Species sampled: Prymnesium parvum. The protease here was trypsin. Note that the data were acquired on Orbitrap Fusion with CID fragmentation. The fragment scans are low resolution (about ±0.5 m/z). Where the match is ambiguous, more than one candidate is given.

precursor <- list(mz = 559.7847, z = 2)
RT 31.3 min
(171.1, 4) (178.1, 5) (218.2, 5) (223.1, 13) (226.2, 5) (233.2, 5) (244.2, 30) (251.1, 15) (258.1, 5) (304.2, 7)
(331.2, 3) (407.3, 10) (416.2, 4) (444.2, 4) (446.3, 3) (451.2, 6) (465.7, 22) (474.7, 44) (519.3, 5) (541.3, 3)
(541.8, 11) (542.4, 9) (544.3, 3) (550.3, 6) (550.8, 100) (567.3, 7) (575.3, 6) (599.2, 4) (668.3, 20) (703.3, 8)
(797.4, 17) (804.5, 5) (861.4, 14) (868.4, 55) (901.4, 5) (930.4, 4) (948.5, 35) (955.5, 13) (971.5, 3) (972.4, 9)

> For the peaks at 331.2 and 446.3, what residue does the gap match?
It works out to 115.1, which fits aspartate (D) (residue mass 115.0).

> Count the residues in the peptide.
The peptide is 11 residues long.

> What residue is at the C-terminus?
Lysine, symbol K.

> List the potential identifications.
GISGTQEDIAK
How sure: 99%

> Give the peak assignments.
218.2 y2 | 331.2 y3 | 446.3 y4 | 575.3 y5 | 703.3 y6 | 804.5 y7 | 861.4 y8 | 948.5 y9 | 474.7 y9++ | 171.1 b2 | 258.1 b3 | 416.2 b5 | 544.3 b6 | 901.4 b9 | 972.4 b10 | 930.4 y9-H2O | 465.7 y9-H2O++ | 955.5 b10-NH3 | 550.8 precursor-H2O++

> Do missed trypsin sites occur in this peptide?
Missed cleavages: none.

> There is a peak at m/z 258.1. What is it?
The annotation at m/z 258.1 is b3, which stands for the first 3 residues (GIS), charge 1+.

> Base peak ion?
m/z 550.8 is assigned as precursor-H2O++, that is, the whole peptide after loss of water.

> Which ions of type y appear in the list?
y2, y3, y4, y5, y6, y7, y8 and y9.